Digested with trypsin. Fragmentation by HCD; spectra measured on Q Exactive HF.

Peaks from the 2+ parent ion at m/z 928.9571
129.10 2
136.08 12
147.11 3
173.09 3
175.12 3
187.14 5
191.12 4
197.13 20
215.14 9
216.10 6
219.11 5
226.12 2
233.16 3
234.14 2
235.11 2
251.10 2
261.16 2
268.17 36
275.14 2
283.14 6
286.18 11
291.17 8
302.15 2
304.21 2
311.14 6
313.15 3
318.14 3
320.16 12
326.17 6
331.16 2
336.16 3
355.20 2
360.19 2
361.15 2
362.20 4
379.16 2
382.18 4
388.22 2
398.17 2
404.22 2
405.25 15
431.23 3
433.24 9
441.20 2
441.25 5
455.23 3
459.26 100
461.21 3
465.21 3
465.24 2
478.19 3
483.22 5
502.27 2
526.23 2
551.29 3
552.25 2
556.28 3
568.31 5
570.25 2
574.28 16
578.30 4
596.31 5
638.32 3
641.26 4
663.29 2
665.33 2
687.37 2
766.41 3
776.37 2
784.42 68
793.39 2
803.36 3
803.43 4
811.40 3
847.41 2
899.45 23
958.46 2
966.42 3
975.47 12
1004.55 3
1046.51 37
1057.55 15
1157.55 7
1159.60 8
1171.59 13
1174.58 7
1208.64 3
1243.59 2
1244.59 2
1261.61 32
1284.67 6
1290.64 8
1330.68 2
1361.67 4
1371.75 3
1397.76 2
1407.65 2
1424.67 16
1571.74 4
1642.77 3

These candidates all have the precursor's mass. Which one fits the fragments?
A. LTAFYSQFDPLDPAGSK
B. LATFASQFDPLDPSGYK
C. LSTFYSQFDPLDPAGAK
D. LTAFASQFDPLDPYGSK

A

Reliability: 99%
Identified fragments: 129.10 (y1-H2O), 136.08 (imm(Y)), 147.11 (y1), 173.09 (int TA), 187.14 (a2), 191.12 (int AF-CO), 197.13 (b2-H2O), 215.14 (b2), 216.10 (int SQ), 219.11 (int AF), 226.12 (int PAG), 234.14 (y2), 251.10 (int YS), 268.17 (b3-H2O), 283.14 (int FY-CO), 286.18 (b3), 291.17 (y3), 302.15 (int TAF-H2O), 311.14 (int FY), 313.15 (int PAGS), 320.16 (int TAF), 326.17 (int DPL), 361.15 (int YSQ-H2O), 362.20 (y4), 379.16 (int YSQ), 382.18 (int AFY), 398.17 (int FYS), 405.25 (a4), 433.24 (b4), 441.20 (int DPLD), 441.25 (y5-H2O), 459.26 (y5), 478.19 (int SQFD), 483.22 (int TAFY), 526.23 (int FYSQ), 551.29 (int PLDPAG), 556.28 (y6-H2O), 568.31 (a5), 574.28 (y6), 578.30 (b5-H2O), 596.31 (b5), 665.33 (b6-H2O), 687.37 (y7), 766.41 (y8-H2O), 784.42 (y8), 793.39 (b7-H2O), 811.40 (b7), 899.45 (y9), 958.46 (b8), 1046.51 (y10), 1157.55 (y11-NH3), 1174.58 (y11), 1243.59 (y12-H2O), 1244.59 (y12-H2O isotope), 1261.61 (y12), 1407.65 (y13-NH3), 1424.67 (y13), 1571.74 (y14), 1642.77 (y15)